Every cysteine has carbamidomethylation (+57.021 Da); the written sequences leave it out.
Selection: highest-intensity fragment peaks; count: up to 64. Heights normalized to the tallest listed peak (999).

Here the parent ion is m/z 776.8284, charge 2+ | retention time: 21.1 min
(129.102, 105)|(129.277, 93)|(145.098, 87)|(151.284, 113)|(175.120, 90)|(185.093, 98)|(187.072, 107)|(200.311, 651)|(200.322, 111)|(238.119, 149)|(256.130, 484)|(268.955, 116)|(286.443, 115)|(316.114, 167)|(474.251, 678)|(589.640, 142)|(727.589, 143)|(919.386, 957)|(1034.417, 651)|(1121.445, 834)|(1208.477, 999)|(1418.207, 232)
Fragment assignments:
175.120 y1
474.251 y4
1034.417 y9
1121.445 y10
1208.477 y11
919.386 b10
256.130 b3-18
145.098 a2
Peptide: ATTASSDGNNCPAMR
Certainty: 90%
Not ruled out: none in contention
Modified residues: only the fixed ones
Elemental formula: C58H97N21O25S2
Theoretical neutral mass: 1551.6406 Da
Precursor mass error: +1.1 ppm
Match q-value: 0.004
Source protein: Lipoprotein (FUT82_13940, A0A0B7GWM5)
Measured neutral mass: 1551.642 Da
Peptide ends: one end was not made by the enzyme

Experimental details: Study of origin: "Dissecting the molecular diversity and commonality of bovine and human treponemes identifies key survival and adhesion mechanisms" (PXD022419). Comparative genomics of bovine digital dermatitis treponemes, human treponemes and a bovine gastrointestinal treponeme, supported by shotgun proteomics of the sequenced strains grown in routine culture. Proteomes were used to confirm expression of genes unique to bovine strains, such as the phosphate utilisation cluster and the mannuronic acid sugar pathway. Sample details: organism: Treponema phagedenis; material: cell pellet. The protease used was trypsin. Analysis was carried out on Q Exactive.